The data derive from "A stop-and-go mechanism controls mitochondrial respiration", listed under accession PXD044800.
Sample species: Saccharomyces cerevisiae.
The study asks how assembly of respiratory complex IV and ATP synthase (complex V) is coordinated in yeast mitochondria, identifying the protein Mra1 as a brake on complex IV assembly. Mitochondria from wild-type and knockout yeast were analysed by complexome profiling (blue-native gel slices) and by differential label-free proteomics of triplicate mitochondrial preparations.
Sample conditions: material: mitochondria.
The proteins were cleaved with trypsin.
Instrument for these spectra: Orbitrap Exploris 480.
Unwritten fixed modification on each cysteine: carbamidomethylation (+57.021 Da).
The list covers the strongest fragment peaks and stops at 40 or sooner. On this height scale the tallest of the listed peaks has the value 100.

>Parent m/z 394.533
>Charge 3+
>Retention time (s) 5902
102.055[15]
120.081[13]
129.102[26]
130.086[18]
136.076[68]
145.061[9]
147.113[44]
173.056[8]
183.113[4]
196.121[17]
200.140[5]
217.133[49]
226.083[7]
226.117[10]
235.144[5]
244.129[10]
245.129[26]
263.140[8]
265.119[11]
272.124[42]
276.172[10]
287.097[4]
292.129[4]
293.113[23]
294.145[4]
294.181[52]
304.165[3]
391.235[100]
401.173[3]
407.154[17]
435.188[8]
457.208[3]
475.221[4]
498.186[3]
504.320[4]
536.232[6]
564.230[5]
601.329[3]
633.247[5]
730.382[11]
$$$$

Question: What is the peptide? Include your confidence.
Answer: DGVYENIPFK (0.99)

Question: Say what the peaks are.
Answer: y3 391.235, immonium Y 136.076, y2 294.181, int. PF-CO 217.133, y1 147.113, b3 272.124, int. PF 245.129, y1-H2O 129.102, int. YE 293.113, y1-NH3 130.086, y3^2+ 196.121, int. YEN 407.154, immonium E 102.055, immonium F 120.081, int. YE-CO 265.119, y6-NH3 730.382, a3 244.129, y2-H2O 276.172, a2 145.061, b2 173.056, b4 435.188, int. VY 263.140, a5 536.232, b5 564.230, int. VY-CO 235.144, y4 504.320, y5-NH3 601.329

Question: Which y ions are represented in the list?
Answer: y1, y2, y3 and y4.